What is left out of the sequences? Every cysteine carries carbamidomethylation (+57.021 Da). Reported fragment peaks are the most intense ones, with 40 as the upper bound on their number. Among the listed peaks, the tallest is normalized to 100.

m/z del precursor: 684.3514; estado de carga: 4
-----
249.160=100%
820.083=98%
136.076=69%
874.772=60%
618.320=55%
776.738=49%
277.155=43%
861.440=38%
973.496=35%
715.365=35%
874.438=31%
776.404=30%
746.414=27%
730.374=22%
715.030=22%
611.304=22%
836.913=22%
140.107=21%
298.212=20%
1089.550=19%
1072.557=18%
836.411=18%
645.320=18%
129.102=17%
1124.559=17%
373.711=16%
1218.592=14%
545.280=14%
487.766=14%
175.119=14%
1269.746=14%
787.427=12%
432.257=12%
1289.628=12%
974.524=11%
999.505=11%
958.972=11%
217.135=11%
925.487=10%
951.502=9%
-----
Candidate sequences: {"LYMK(prop)ARPFPDGLAEDIDKGEVSAR": "90%"}
PTMs: propionylation on K4
Chemical formula: C121H192N32O38S
Error: -1.1 ppm
Intensity explained: 79%
Protein match: Elongation factor 2 (EEF2, P13639)
Location: 602-625
Protein's organism: Homo sapiens
Neutral mass: 2733.376 Da
Fragment matches: 136.076 is imm(Y) | 175.119 is y1 | 249.160 is a2 | 277.155 is b2 | 373.711 is y7++ | 432.257 is y4 | 487.766 is y9++ | 545.280 is y10++ | 618.320 is y6 | 645.320 is y12++ | 715.030 is y20+++ | 715.365 is y20+++ isotope | 730.374 is y14++ | 746.414 is y7 | 776.404 is y21+++ | 776.738 is y21+++ isotope | 820.083 is y22+++ | 836.411 is y16++ | 836.913 is y16++ isotope | 861.440 is y8 | 874.438 is y23+++ | 874.772 is y23+++ isotope | 974.524 is y9 | 1089.550 is y10 | 1218.592 is y11 | 1289.628 is y12

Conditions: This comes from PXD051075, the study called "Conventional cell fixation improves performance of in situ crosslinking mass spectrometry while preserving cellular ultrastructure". Species listed for the study: Escherichia coli and Homo sapiens. The sample: strain: A549; material: cells; treatment: 4% formaldehyde fixation; dose: 1 mM labeling reagent; time: 30 min labeling; medium: Ham's F-12K with 10% FBS. Proteolytic enzyme: trypsin. Fragmentation: HCD; instrument: Orbitrap Eclipse.